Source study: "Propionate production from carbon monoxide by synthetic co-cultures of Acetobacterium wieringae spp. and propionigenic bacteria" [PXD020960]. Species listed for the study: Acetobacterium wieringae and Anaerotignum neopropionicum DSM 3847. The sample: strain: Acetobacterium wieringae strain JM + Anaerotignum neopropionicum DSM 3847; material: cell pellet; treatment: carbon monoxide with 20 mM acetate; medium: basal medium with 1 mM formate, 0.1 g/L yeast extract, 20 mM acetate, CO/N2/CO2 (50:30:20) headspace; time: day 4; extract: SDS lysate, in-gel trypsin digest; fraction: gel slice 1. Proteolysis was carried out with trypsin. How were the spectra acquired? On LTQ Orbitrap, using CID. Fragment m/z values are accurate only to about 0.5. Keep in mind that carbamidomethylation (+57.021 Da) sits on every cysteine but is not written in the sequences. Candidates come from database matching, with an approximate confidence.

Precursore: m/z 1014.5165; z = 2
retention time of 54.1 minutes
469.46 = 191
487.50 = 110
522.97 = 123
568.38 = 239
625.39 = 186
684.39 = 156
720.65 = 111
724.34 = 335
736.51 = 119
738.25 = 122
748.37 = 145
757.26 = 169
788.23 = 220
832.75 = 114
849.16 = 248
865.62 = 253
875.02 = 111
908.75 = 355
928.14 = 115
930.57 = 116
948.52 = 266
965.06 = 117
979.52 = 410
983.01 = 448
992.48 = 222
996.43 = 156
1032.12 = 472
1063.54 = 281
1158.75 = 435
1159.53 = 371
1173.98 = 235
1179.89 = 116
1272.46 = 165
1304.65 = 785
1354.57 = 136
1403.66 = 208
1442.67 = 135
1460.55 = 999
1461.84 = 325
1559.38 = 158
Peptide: SPNGLVGVIQDVTDDIEEK
Confidence: 0.99
Modified residues: none; Theoretical neutral mass: 2027.0059 Da; Mass error: +6.2 ppm; Explained intensity: 43%; Bond coverage: 9 of 18; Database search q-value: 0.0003; Neutral mass: 2027.018 Da; Stretches of unproven order: S1-N3, G4-L5, I9-Q10, D14-K19
Fragment annotation: 1460.55: y13, 1304.65: y11, 724.34: b8, 1063.54: y9, 948.52: y8, 865.62: y16 2+, 568.38: b6, 1403.66: y12, 469.46: b5, 625.39: b7, 748.37: y6, 1442.67: y13-H2O, 1179.89: b12, 930.57: y8-H2O